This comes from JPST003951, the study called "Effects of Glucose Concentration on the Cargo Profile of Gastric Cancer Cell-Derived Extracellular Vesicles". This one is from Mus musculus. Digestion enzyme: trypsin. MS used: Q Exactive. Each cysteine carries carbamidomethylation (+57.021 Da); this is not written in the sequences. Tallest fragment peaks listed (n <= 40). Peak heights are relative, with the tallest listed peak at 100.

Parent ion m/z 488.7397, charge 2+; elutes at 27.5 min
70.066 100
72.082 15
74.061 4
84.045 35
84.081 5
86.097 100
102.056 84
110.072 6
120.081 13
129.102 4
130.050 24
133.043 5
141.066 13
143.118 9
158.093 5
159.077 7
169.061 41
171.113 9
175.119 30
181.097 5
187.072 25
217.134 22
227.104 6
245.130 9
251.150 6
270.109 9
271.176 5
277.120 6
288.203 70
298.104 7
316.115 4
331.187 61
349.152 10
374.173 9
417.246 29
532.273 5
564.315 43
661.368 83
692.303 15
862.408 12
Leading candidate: EGEPFELR 99%
Modifications: none; Elemental formula: C43H65N11O15; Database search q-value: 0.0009; Source protein: Prostaglandin F2 receptor negative regulator (Ptgfrn, Q9WV91); Order taken from the database: E1-G2
Fragment ions:
70.066 100 immonium P
72.082 15 ?
74.061 4 ?
84.045 35 immonium E-H2O
84.081 5 ?
86.097 100 immonium L/I
102.056 84 a1
110.072 6 ?
120.081 13 immonium F
129.102 4 ?
130.050 24 ?
133.043 5 ?
141.066 13 ?
143.118 9 ?
158.093 5 y1-NH3
159.077 7 a2
169.061 41 b2-H2O
171.113 9 ?
175.119 30 y1
181.097 5 ?
187.072 25 b2
217.134 22 int PF-CO
227.104 6 int EP
245.130 9 int PF
251.150 6 ?
270.109 9 ?
271.176 5 y2-NH3
277.120 6 int FE
288.203 70 y2
298.104 7 b3-H2O
316.115 4 b3
331.187 61 y5++
349.152 10 ?
374.173 9 int EPF
417.246 29 y3
532.273 5 ?
564.315 43 y4
661.368 83 y5
692.303 15 ?
862.408 12 ?